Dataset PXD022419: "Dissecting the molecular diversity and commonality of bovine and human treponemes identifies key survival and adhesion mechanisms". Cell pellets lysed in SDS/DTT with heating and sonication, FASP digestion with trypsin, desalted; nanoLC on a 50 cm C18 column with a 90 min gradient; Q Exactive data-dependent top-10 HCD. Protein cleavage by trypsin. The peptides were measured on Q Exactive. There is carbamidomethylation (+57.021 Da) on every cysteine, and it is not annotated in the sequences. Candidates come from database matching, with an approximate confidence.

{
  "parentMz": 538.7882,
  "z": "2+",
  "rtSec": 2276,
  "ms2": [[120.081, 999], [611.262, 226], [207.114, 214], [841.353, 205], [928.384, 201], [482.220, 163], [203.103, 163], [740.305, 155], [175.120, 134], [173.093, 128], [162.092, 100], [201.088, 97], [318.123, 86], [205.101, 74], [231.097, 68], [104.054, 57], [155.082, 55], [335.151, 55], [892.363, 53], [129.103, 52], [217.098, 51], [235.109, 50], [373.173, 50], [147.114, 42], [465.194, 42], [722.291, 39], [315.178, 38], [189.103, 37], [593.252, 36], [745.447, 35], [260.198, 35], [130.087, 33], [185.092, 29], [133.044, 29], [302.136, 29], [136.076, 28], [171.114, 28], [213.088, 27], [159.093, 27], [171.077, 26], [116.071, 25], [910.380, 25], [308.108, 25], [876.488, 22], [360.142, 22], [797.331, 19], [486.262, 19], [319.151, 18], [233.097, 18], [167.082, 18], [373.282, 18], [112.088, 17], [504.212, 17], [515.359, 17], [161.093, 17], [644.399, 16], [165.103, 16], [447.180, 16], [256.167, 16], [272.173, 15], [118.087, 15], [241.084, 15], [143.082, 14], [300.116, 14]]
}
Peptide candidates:
1. AEMTEAAIIK: 0.90
Mods: none | Monoisotopic mass: 1075.5583 Da | Matched intensity: 12% | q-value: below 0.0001 | Protein match: Tetratricopeptide repeat protein (FUT82_13150, A0A0B7GWN4) | Stretches of unproven order: A1-E2
Peak annotations: [(147.114, "y1 +K"), (260.198, "y2 +I"), (373.282, "y3 +I"), (515.359, "y5 +AA"), (644.399, "y6 +E"), (745.447, "y7 +T"), (876.488, "y8 +M"), (201.088, "b2 +AE"), (129.103, "y1-H2O"), (130.087, "y1-NH3"), (173.093, "a2"), (104.054, "Imm-M")]
Looks chimeric with: FSTEEFCR, 2+, precursor 538.23. Ions: y1 175.120, b2 235.109, y2 335.151, y3 482.220, y4 611.262, y5 740.305, y6 841.353, y7 928.384